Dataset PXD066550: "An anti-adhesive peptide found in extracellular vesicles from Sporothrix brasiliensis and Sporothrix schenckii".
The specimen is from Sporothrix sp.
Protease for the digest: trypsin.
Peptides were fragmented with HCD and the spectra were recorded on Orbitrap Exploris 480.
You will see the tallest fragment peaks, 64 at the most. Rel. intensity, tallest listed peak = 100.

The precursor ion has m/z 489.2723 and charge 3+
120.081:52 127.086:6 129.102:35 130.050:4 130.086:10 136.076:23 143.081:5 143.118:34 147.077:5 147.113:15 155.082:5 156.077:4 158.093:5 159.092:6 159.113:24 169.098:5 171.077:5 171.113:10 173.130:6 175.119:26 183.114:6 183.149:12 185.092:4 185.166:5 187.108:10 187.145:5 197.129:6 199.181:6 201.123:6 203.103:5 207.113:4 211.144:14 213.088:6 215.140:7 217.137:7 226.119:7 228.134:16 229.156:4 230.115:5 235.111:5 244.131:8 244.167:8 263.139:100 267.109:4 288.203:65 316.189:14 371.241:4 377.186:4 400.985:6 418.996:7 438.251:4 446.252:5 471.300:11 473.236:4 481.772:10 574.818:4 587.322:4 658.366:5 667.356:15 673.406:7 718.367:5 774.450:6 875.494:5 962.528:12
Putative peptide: GLFSVSTTSSKPVR
Confidence in the match: 99%
Chemical formula: C64H108N18O21 | Calculated mass: 1464.7936 Da | Precursor error: +1.0 ppm | Matched intensity: 24% | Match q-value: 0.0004 | Residues the ladder does not order: G1-L2, S4-V5, S9-K11, P12-V13
What each peak is: 175.12 -> y1, 371.24 -> y3, 673.41 -> y6, 774.45 -> y7, 875.49 -> y8, 438.25 -> y8++, 962.53 -> y9, 481.77 -> y9++, 574.82 -> y11++, 171.11 -> b2, 158.09 -> y1-NH3, 143.12 -> a2, 120.08 -> Imm-F